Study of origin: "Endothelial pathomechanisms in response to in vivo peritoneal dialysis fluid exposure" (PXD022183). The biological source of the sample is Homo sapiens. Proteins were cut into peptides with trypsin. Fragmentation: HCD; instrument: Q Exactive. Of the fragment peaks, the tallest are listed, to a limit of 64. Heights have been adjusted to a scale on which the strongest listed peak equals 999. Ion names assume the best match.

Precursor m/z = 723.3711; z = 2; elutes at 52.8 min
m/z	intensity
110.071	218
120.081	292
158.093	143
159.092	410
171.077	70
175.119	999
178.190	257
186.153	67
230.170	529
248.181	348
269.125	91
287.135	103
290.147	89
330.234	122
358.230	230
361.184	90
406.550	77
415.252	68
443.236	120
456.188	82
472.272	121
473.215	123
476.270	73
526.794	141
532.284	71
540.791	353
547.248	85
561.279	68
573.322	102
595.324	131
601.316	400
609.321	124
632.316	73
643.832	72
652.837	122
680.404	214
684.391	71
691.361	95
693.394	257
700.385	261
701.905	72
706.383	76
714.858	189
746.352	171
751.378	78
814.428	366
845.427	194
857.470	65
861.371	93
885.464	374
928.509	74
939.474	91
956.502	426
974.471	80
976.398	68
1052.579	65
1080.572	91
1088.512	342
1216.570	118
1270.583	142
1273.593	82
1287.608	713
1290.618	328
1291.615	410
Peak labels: 175.12 = y1 | 561.28 = y4 | 632.32 = y5 | 746.35 = y6 | 845.43 = y7 | 974.47 = y8 | 1088.51 = y9 | 358.23 = b1 | 472.27 = b2 | 601.32 = b3 | 700.39 = b4 | 814.43 = b5 | 885.46 = b6 | 956.50 = b7 | 158.09 = y1-NH3 | 287.14 = y2-NH3 | 473.22 = y3-NH3 | 939.47 = b7-NH3 | 330.23 = a1 | 573.32 = a3 | 857.47 = a6 | 928.51 = a7 | 714.86 = prec-NH3 2+ | 159.09 = imm(W) | 230.17 = whole tag
Top hit: [+229.1629]-QNEVNAAWER
Certainty: 99%
Modified residues: a TMT 6/10/11-plex tag on the N-terminus
Formula: C59[13C]4H97N18[15N]O20
Share of listed intensity explained: 50%
Protein's organism: Homo sapiens
Neutral mass: 1444.728 Da